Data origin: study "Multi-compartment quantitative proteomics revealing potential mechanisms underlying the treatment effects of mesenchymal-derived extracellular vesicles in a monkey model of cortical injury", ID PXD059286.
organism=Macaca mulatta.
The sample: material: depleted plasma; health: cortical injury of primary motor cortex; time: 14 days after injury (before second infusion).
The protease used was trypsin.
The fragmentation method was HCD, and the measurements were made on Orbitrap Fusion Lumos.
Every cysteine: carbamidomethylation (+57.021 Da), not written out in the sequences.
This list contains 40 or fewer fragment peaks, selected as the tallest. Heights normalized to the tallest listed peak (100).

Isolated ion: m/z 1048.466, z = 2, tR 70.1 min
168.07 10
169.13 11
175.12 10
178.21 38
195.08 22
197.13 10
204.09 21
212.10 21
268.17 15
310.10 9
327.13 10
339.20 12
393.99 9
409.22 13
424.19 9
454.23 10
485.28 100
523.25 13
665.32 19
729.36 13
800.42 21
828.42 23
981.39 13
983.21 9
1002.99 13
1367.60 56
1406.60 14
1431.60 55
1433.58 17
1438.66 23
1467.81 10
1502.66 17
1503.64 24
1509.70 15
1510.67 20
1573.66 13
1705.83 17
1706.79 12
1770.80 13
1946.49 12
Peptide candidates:
1) NPDPVAAPYCYTM[Oxidation]DPNVR - 90%
PTMs: oxidation on M13
Elemental formula: C90H134N24O30S2
Theoretical neutral mass: 2094.9139 Da
Share of listed intensity explained: 49%
Backbone bonds with an ion: 8 of 17
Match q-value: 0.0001
Precursor neutral mass: 2094.917 Da
Stretches of unproven order: N1-P2, P8-D14, P15-V17
Fragment annotation:
168.07 10 n/a
169.13 11 n/a
175.12 10 y1
178.21 38 n/a
195.08 22 b2-NH3
197.13 10 n/a
204.09 21 n/a
212.10 21 b2
268.17 15 internal-PVA
310.10 9 b3-NH3
327.13 10 b3
339.20 12 internal-PVAA
393.99 9 n/a
409.22 13 n/a
424.19 9 b4
454.23 10 n/a
485.28 100 y4
523.25 13 b5
665.32 19 b7
729.36 13 n/a
800.42 21 n/a
828.42 23 n/a
981.39 13 n/a
983.21 9 n/a
1002.99 13 n/a
1367.60 56 y11-CH4SO
1406.60 14 n/a
1431.60 55 y11
1433.58 17 n/a
1438.66 23 n/a
1467.81 10 n/a
1502.66 17 y12
1503.64 24 n/a
1509.70 15 n/a
1510.67 20 n/a
1573.66 13 y13
1705.83 17 n/a
1706.79 12 n/a
1770.80 13 n/a
1946.49 12 n/a